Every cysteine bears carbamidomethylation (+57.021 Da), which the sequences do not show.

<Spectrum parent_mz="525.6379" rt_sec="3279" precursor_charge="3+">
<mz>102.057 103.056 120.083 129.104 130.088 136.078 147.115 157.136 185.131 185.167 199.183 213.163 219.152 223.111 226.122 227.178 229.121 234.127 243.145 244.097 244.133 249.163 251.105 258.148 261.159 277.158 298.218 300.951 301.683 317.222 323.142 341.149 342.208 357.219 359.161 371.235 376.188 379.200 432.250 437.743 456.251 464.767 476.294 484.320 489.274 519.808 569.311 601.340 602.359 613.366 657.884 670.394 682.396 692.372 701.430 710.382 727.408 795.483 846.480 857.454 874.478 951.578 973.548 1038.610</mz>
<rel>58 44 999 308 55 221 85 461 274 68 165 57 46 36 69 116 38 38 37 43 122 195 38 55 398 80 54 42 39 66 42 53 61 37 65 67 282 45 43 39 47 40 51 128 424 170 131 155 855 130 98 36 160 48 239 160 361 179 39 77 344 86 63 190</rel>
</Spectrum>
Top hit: KELLENFVLLDNK
Certainty: confident, 99%
Alternative assignments: none close
PTMs: none
Chemical formula: C72H119N17O22
Calculated monoisotopic mass: 1573.8716 Da
Precursor mass error: +12.9 ppm
Explained intensity: 66%
Bond coverage: 11 of 12
Taxon: Carnobacterium divergens
Measured neutral mass: 1573.892 Da
Order not shown by the fragments: K1-E2
Peak labels: 102.057 -> E immonium | 120.083 -> F immonium | 129.104 -> y1-H2O | 130.088 -> y1-NH3 | 147.115 -> y1 | 185.167 -> int(VL-CO) | 199.183 -> int(LL-CO) | 213.163 -> int(VL) | 227.178 -> int(LL) | 229.121 -> int(LD) | 244.097 -> int(EN) | 244.133 -> y2-NH3 | 258.148 -> b2 | 261.159 -> y2 | 301.683 -> y5 2+ | 342.208 -> int(LLD) | 359.161 -> y3-NH3 | 371.235 -> b3 | 376.188 -> y3 | 437.743 -> b7 2+ | 456.251 -> int(LLDN) | 484.320 -> b4 | 489.274 -> y4 | 602.359 -> y5 | 613.366 -> b5 | 657.884 -> b11 2+ | 701.430 -> y6 | 710.382 -> b6-NH3 | 727.408 -> b6 | 846.480 -> a7 | 857.454 -> b7-NH3 | 874.478 -> b7 | 973.548 -> b8

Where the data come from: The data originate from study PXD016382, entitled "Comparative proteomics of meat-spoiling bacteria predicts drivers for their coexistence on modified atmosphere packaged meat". Sample details: material: bacterial cells; medium: meat simulation medium; time: exponential growth phase. Proteins were cut into peptides with trypsin. Fragment spectra were generated by HCD and measured on Q Exactive HF-X.